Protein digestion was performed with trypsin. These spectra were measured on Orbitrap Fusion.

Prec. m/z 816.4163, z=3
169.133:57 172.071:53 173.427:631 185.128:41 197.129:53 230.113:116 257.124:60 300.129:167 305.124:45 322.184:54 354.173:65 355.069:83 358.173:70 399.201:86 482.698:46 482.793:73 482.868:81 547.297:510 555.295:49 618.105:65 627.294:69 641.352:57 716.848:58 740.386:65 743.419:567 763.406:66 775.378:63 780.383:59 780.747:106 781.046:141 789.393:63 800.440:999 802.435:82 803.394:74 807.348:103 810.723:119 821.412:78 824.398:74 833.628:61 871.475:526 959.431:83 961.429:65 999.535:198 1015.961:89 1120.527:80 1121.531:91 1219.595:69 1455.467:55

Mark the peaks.
mz,ion
169.133,int PV-CO
172.071,b2
197.129,int PV
230.113,int TQ
257.124,int QQ
300.129,b3
322.184,y2
358.173,int TQQ
399.201,b4
547.297,y5
743.419,y7
800.440,y8
824.398,b15^2+
871.475,y9
999.535,y10
1120.527,b10
1121.531,b10 iso1
1219.595,b11

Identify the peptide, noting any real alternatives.
GNQVYVKDDTVTQQAGPVPAGFR
Confidence in the match: 99%

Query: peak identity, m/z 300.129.
The ion b3 gives the peak at m/z 300.129; it corresponds to the first 3 residues (GNQ), charge 1+.

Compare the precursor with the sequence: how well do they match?
Using the theoretical m/z of 816.4153, one obtains an error of +1.2 ppm.

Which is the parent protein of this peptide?
Efflux RND transporter periplasmic adaptor subunit (ABID13_001201, A0A3E2VG86, Enterocloster citroniae), residues 495 to 517.

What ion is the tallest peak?
The identity of the m/z 800.440 peak is y8: the last 8 residues (GPVPAGFR), charge 1+.